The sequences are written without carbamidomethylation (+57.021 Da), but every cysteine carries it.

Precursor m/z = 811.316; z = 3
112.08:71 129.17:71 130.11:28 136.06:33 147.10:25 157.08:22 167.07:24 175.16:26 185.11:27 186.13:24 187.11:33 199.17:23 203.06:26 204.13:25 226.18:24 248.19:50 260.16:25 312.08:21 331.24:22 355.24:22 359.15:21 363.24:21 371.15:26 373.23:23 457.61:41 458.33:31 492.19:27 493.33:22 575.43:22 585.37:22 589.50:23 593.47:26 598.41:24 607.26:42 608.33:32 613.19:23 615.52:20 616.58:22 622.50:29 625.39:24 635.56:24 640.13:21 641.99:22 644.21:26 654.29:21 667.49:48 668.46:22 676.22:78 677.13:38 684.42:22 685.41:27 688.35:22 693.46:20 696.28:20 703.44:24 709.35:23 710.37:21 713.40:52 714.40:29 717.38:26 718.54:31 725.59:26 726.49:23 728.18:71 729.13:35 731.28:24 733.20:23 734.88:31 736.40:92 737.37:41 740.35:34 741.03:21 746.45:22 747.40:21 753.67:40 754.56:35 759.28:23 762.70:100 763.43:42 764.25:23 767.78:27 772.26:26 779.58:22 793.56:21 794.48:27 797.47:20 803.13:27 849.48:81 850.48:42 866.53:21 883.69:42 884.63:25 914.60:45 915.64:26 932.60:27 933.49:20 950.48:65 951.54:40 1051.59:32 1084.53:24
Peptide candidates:
1. SDGVKESS[+79.9663]ES[+79.9663]TNTTIEDEDTK (very low, 35%)
2. SDGVKESS[+79.9663]EST[+79.9663]NTTIEDEDTK (very low, 25%)
3. SDGVKES[+79.9663]SES[+79.9663]TNTTIEDEDTK (very low, 15%)
4. SDGVKES[+79.9663]SEST[+79.9663]NTTIEDEDTK (very low, 10%)
Source protein: Calcium/calmodulin-dependent protein kinase type II subunit alpha (CAMK2A, Q9UQM7)
Location: 324-344
Taxon: Homo sapiens
Precursor neutral mass: 2430.926 Da
Assigned peaks (best match):
- y(6), 736.40
- y(7), 849.48
- y(1)-H2O, 129.17
- y(8), 950.48
- y(2), 248.19
- y(7) 13C, 850.48
- y(5), 607.26
- y(6) 13C, 737.37
- y(8) 13C, 951.54
- y(9), 1051.59
- y(4), 492.19
- b(2)-H2O, 185.11
- y(12)++, 717.38
- a(2), 175.16
- b(2), 203.06
- y(1), 147.10
- b(3), 260.16
- b(7), 703.44
- a(4), 331.24
- b(11)-H3PO4++, 585.37
- y(3), 363.24
- b(4), 359.15

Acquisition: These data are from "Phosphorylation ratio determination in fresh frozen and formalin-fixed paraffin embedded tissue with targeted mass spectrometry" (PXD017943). The origin of the sample is Homo sapiens. Data were collected on Orbitrap Fusion Lumos. Fragments were measured at unit resolution, so match them within 0.5 m/z.